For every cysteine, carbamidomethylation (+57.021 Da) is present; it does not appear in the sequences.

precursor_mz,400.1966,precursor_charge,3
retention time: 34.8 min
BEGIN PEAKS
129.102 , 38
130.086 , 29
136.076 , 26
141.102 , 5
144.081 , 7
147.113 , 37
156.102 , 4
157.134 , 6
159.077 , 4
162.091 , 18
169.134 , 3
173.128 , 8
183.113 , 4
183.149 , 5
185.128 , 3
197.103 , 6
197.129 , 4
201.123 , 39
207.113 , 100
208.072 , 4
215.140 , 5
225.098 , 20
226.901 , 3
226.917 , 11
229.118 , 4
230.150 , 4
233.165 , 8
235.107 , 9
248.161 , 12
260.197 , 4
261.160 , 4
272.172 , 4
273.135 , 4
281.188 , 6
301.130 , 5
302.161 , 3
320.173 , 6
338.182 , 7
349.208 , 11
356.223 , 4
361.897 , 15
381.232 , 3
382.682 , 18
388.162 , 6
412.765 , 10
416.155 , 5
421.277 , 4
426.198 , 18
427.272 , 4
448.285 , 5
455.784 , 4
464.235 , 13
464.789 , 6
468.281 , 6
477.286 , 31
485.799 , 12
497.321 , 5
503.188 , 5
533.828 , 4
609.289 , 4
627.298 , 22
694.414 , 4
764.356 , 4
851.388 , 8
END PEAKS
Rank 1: SFLSHYN[Deamidated]TTK
Estimated probability: 99%
Modified residues: deamidation on N7
Calculated mass: 1197.5666 Da
Error: +1.1 ppm
Intensity explained: 68%
Backbone bonds with an ion: 8 of 9
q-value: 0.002
Ions assigned: 129.10 y1-H2O, 130.09 y1-NH3, 136.08 Y immonium, 147.11 y1, 173.13 int(LS-CO), 183.11 int(LS-H2O), 197.10 int(SH-CO), 201.12 int(LS), 207.11 a2, 225.10 int(SH), 230.15 y2-H2O, 233.17 int(FL-CO), 235.11 b2, 248.16 y2, 261.16 int(FL), 273.14 int(HY-CO), 301.13 int(HY), 320.17 int(LSH-H2O), 338.18 int(LSH), 349.21 y3, 382.68 y6^2+, 388.16 int(SHY), 416.16 int(HYN[Deamidated]), 426.20 y7^2+, 464.24 y4, 503.19 int(SHYN[Deamidated]), 609.29 y5-H2O, 627.30 y5, 764.36 y6, 851.39 y7

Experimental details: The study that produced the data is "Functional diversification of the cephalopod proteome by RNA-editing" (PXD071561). Material from Doryteuthis pealeii was analysed. Cleaved with trypsin. Spectra were acquired by HCD fragmentation; the instrument was Orbitrap Exploris 480.